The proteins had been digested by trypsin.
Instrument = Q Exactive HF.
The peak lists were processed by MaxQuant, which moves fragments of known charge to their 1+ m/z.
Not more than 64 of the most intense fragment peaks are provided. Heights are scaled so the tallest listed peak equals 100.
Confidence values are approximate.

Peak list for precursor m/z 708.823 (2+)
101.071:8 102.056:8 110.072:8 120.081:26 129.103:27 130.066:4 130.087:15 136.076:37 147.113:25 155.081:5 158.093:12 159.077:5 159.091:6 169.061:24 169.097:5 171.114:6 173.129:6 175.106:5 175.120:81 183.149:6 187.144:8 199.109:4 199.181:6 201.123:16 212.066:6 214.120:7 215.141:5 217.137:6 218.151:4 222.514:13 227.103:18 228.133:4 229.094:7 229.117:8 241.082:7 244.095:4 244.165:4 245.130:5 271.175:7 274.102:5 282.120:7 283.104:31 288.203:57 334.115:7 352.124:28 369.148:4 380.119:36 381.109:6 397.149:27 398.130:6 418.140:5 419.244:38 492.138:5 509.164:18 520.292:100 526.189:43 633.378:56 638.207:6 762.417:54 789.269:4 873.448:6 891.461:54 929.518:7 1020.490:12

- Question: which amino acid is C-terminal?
  R (arginine).

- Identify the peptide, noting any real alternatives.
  {"(pyro)-QGNNEEEITMLR": "99%"}

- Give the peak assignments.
  m/z 101.071: Imm-Q
m/z 102.056: Imm-E
m/z 158.093: y1-NH3
m/z 169.061: b2
m/z 175.120: y1
m/z 187.144: internal IT-CO
m/z 215.141: internal IT
m/z 229.094: internal NN
m/z 244.095: internal NE
m/z 271.175: y2-NH3
m/z 283.104: b3
m/z 288.203: y2
m/z 380.119: b4-NH3
m/z 397.149: b4
m/z 419.244: y3
m/z 509.164: b5-NH3
m/z 520.292: y4
m/z 526.189: b5
m/z 633.378: y5
m/z 638.207: b6-NH3
m/z 762.417: y6
m/z 873.448: y7-H2O
m/z 891.461: y7

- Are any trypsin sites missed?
  The peptide contains none.